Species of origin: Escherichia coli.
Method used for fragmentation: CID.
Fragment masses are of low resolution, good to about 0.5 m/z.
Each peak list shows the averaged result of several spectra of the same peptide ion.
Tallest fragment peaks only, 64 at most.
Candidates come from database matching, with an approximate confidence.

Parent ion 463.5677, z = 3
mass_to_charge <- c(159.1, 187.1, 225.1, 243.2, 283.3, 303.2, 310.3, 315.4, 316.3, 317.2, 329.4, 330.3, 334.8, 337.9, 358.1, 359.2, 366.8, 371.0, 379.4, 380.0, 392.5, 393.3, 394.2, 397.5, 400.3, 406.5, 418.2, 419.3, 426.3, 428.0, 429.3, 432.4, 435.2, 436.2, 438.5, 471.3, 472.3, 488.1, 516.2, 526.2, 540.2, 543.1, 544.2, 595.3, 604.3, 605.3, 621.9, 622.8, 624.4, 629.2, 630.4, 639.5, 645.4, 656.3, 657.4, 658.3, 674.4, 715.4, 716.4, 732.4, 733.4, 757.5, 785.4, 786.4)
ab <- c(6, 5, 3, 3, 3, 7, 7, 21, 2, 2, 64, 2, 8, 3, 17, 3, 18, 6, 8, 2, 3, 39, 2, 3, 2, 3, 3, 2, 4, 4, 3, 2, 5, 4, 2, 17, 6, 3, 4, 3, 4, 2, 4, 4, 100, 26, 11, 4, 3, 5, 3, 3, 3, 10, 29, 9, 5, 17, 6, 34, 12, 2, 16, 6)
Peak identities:
310.3,y(2)
604.3,y(4)
732.4,y(5)
366.8,y(5)^2
243.2,b(2)
358.1,b(3)
471.3,b(4)
657.4,b(5)
329.4,b(5)^2
785.4,b(6)
393.3,b(6)^2
621.9,b(9)^2
715.4,y(5)-17
225.1,b(2)-18
159.1,Imm-W
359.2,b(3) isotope
472.3,b(4) isotope
605.3,y(4) isotope
658.3,b(5) isotope
716.4,y(5)-17 isotope
733.4,y(5) isotope
786.4,b(6) isotope
ID: IEDIWQFFYK
Reliability: 99%
Other contenders: -
Modified residues: none
Calculated monoisotopic mass: 1387.6812 Da
Backbone bonds with an ion: 7 of 9
Protein match: Starvation-sensing protein RspA (rspA, P38104)
Order not fixed by the main ion series: I1-E2